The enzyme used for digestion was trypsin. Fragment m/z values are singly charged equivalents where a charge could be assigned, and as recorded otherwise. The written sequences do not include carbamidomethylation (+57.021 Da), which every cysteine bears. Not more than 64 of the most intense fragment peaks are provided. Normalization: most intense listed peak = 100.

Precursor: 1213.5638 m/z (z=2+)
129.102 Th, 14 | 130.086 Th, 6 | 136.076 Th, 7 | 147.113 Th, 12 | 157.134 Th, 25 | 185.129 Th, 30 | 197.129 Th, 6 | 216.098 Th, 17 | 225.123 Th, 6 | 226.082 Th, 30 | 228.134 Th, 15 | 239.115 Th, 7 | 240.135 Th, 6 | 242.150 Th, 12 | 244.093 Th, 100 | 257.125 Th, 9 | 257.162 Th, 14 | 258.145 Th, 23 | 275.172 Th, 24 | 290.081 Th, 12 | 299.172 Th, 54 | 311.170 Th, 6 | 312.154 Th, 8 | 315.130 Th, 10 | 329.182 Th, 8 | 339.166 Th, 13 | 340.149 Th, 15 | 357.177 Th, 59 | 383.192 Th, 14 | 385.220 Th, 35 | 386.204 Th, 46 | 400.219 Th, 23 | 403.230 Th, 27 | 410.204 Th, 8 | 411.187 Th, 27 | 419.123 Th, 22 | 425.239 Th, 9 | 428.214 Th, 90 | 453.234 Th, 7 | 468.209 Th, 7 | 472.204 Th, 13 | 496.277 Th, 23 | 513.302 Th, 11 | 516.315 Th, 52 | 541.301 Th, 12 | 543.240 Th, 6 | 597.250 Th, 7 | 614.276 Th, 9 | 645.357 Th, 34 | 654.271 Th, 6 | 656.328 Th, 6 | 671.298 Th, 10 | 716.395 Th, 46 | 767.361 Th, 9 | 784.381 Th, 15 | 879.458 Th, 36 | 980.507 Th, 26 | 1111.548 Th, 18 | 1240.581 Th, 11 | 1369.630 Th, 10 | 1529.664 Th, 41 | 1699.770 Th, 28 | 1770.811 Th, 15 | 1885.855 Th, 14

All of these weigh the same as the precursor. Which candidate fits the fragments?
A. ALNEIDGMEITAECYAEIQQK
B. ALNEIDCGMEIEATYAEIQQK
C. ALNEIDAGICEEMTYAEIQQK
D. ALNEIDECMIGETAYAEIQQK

Candidate C.

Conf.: secure
Ions assigned: y1-H2O at 129.102 | y1-NH3 at 130.086 | imm Y at 136.076 | y1 at 147.113 | a2 at 157.134 | b2 at 185.129 | int NE-CO at 216.098 | int NE-H2O at 226.082 | int LN at 228.134 | int IQ at 242.150 | int NE at 244.093 | int QQ at 257.125 | y2-H2O at 257.162 | y2-NH3 at 258.145 | y2 at 275.172 | int CE at 290.081 | b3 at 299.172 | int LNE-H2O at 339.166 | int LNE at 357.177 | y3-H2O at 385.220 | y3-NH3 at 386.204 | a4 at 400.219 | y3 at 403.230 | b4-H2O at 410.204 | b4-NH3 at 411.187 | int CEE at 419.123 | b4 at 428.214 | int NEID at 472.204 | a5 at 513.302 | y4 at 516.315 | b5 at 541.301 | y5 at 645.357 | b6 at 656.328 | y6 at 716.395 | b8-NH3 at 767.361 | b8 at 784.381 | y7 at 879.458 | y8 at 980.507 | y9 at 1111.548 | y10 at 1240.581 | y11 at 1369.630 | y12 at 1529.664 | y14 at 1699.770 | y15 at 1770.811